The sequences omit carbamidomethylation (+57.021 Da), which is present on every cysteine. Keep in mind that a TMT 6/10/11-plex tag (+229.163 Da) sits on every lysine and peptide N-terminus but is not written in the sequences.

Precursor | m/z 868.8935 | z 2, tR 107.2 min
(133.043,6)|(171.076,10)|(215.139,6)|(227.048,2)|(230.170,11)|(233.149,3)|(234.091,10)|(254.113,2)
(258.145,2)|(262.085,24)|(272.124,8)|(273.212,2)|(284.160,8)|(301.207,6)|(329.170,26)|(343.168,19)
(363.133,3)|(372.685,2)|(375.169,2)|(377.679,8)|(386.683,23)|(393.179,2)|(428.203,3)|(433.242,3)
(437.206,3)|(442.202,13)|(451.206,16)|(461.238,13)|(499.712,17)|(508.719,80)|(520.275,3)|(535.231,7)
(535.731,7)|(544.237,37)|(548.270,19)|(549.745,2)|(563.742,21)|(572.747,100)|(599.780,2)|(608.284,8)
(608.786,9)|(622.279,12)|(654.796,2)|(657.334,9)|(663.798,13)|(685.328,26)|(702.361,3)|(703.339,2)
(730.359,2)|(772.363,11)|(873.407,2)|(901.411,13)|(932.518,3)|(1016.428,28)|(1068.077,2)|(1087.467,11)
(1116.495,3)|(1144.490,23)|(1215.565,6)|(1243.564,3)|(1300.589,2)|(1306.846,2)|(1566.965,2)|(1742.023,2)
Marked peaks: immonium C(cam) at 133.04 | y2-H2O at 215.14 | cleaved tag at 230.17 | y2 at 233.15 | int(TC-CO) at 234.09 | int(GVT) at 258.15 | int(TC) at 262.09 | a1 at 273.21 | b1 at 301.21 | int(TCT) at 363.13 | y3-H2O at 375.17 | y3 at 393.18 | a2 at 433.24 | b2 at 461.24 | b7-H2O(2+) at 499.71 | b7(2+) at 508.72 | a3 at 520.28 | b8-H2O(2+) at 535.23 | b8-H2O(2+) M+1 at 535.73 | b8(2+) at 544.24 | b3 at 548.27 | b9-H2O(2+) at 563.74 | b9(2+) at 572.75 | b10(2+) at 622.28 | a4 at 657.33 | b11-H2O(2+) at 663.80 | b4 at 685.33 | y7-H2O at 703.34 | b5 at 772.36 | a6 at 873.41 | b6 at 901.41 | b7 at 1016.43 | b8 at 1087.47 | a9 at 1116.50 | b9 at 1144.49 | a10 at 1215.57 | b10 at 1243.56
Putative peptide: ACSHSEDAGVTCTL, probability 99%
Modified residues: only the fixed ones; Calculated mass: 1735.7708 Da; Explained intensity: 75%; Backbone bonds with an ion: 12 of 13; Taxon: Homo sapiens

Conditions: The sample was prepared from Homo sapiens. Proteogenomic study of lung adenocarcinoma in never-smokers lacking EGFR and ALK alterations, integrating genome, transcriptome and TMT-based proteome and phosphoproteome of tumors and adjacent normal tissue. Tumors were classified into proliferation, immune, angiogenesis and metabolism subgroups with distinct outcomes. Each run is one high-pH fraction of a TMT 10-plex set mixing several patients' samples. The sample: material: lung tissue; clinical group: never-smoker lung adenocarcinoma without EGFR or ALK alteration; extract: tryptic peptides, high-pH reversed-phase fraction, global proteome; fraction: 9. Digest: trypsin. Instrument: Q Exactive, HCD.